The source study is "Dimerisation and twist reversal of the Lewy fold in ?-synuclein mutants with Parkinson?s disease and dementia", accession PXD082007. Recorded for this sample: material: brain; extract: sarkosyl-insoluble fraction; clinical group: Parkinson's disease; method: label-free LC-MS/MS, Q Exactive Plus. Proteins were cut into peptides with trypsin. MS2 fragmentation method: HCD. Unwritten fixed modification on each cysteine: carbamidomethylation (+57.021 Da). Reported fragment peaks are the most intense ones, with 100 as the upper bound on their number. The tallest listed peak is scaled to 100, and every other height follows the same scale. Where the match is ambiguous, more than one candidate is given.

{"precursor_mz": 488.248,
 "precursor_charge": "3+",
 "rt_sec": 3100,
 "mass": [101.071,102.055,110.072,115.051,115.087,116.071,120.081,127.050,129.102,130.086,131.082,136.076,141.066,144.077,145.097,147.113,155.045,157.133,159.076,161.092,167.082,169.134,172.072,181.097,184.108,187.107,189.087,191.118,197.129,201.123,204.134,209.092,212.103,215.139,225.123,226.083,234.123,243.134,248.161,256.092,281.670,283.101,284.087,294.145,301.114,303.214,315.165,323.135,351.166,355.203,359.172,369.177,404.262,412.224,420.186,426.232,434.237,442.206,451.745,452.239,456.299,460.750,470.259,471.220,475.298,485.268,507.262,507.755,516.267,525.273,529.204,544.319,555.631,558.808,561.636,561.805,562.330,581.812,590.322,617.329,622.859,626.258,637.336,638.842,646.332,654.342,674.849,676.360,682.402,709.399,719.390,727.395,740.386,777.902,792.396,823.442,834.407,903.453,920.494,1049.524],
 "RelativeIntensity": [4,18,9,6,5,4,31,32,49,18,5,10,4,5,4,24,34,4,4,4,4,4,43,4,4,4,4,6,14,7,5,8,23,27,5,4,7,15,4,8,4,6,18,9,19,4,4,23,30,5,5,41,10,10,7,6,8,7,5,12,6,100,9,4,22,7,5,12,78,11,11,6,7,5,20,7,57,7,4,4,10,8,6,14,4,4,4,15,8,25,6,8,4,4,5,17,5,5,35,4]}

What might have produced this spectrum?
GNEIEPNFSATRK [99%]

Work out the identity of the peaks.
{"102.06": "imm(E)", "120.08": "imm(F)", "129.10": "y1-H2O", "130.09": "y1-NH3", "131.08": "int(SA-CO)", "141.07": "int(SA-H2O)", "144.08": "a2", "147.11": "y1", "155.05": "b2-NH3", "159.08": "int(SA)", "172.07": "b2", "184.11": "int(PN-CO)", "212.10": "int(PN)", "215.14": "int(EI-CO)", "225.12": "int(EI-H2O)", "243.13": "int(EI)", "281.67": "y5++", "283.10": "b3-H2O", "284.09": "b3-NH3", "301.11": "b3", "303.21": "y2", "355.20": "y6++", "359.17": "int(PNF)", "404.26": "y3", "412.22": "y7++", "420.19": "int(NFSA)", "451.75": "y8-H2O++", "452.24": "y8-NH3++", "460.75": "y8++", "475.30": "y4", "516.27": "y9-H2O++", "525.27": "y9++", "544.32": "y5-H2O", "562.33": "y5", "581.81": "y10++", "637.34": "y11-H2O++", "646.33": "y11++", "709.40": "y6", "823.44": "y7", "920.49": "y8"}

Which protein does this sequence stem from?
Arpin (ARPIN, Q7Z6K5), residues 78 to 90.

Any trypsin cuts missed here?
Missed after R12; count 1.

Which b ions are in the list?
b2 and b3.

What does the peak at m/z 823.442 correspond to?
The m/z 823.442 peak is y7, meaning the last 7 residues (NFSATRK), charge 1+.